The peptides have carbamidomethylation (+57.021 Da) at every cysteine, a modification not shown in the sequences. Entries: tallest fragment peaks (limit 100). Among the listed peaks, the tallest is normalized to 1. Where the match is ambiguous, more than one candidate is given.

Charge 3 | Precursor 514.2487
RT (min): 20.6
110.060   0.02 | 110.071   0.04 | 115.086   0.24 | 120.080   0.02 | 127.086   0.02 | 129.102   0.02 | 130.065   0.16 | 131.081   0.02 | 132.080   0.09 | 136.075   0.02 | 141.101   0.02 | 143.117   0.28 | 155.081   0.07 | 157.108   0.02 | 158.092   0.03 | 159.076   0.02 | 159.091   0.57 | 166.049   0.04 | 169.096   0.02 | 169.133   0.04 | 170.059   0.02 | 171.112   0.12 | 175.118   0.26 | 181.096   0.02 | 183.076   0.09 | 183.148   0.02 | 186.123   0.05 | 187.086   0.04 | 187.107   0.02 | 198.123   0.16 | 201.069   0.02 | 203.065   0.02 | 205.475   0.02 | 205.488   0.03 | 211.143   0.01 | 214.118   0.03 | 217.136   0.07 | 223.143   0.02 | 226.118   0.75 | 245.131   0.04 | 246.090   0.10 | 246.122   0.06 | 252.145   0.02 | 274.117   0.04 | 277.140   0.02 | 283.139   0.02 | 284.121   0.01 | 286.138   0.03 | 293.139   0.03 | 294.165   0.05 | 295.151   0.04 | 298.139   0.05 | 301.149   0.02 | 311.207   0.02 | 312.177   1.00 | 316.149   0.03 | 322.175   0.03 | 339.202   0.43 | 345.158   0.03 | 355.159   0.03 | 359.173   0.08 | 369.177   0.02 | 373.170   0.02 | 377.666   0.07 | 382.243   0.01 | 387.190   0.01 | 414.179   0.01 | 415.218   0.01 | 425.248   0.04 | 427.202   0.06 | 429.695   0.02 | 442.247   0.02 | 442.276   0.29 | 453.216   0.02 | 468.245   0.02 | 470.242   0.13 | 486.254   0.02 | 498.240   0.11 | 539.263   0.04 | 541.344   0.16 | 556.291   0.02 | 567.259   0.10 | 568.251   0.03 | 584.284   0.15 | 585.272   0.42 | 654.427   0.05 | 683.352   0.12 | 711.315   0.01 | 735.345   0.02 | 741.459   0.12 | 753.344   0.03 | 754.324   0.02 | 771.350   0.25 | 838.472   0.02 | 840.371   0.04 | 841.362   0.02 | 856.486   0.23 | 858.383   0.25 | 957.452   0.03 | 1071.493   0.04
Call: [Delta:H(2)C(2)]-AQIMNVSWSADHR (probable)
Mods: an acetaldehyde adduct on the N-terminus
Error: -0.6 ppm
Matched intensity: 68%
Bonds covered: 11 of 12
Protein match: Lipoamide acyltransferase component of branched-chain alpha-keto acid dehydrogenase complex, mitochondrial (Dbt, P53395)
Taxon: Mus musculus
Observed mass: 1539.724 Da
Order not fixed by the main ion series: A1-Q2
Peaks accounted for: {"312.177": "y2", "226.118": "b2", "159.091": "immonium W", "339.202": "b3", "585.272": "y5", "175.118": "y1", "858.383": "y7", "771.350": "y6", "198.123": "a2", "584.284": "b5", "470.242": "b4", "683.352": "b6", "498.240": "y4", "246.090": "internal MN", "567.259": "b5-NH3", "359.173": "internal IMN", "377.666": "y6-NH3++", "217.136": "internal IM-CO", "246.122": "internal SW-CO", "427.202": "y3", "186.123": "internal NV-CO", "294.165": "y2-H2O", "110.071": "immonium H", "245.131": "internal IM", "1071.493": "y9", "295.151": "y2-NH3", "274.117": "internal SW", "840.371": "y7-H2O", "753.344": "y6-H2O", "293.139": "y5++", "568.251": "y5-NH3", "322.175": "b3-NH3", "345.158": "internal MNV", "957.452": "y8", "158.092": "y1-NH3", "214.118": "internal NV", "157.108": "y1-H2O", "301.149": "internal NVS", "453.216": "b4-NH3", "283.139": "internal NVS-H2O", "131.081": "internal SA-CO", "556.291": "a5", "442.247": "a4", "169.096": "internal VS-H2O", "841.362": "y7-NH3", "311.207": "a3", "429.695": "y7++", "159.076": "internal SA", "754.324": "y6-NH3", "187.107": "internal VS"}

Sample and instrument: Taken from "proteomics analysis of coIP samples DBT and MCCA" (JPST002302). The sample derives from Mus musculus. Proteins were proteolysed with trypsin. Peptides were fragmented with HCD and the spectra were recorded on Q Exactive.